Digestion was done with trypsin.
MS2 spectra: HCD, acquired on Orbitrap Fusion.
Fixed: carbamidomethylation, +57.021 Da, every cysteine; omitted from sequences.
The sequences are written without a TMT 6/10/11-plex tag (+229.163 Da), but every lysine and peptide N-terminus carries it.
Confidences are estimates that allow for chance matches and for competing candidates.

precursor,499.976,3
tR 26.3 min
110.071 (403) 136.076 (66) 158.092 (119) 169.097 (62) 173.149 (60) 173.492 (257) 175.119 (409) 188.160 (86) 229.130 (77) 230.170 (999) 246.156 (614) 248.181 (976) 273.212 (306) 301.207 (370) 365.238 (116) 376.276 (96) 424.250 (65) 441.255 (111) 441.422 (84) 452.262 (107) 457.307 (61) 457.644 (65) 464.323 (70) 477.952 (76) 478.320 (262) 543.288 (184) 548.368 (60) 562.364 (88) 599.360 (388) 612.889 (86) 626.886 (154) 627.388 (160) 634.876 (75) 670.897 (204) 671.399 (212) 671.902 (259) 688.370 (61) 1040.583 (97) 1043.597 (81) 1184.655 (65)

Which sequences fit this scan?
- APTVKPAEAR [99%]

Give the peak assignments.
- 158.09: y1-17
- 175.12: y1
- 229.13: y2-17
- 230.17: whole tag
- 246.16: y2
- 273.21: a1
- 301.21: b1
- 478.32: b5^2+
- 543.29: y5
- 562.36: b7^2+
- 599.36: y9^2+
- 626.89: b8^2+
- 627.39: b8^2+ isotope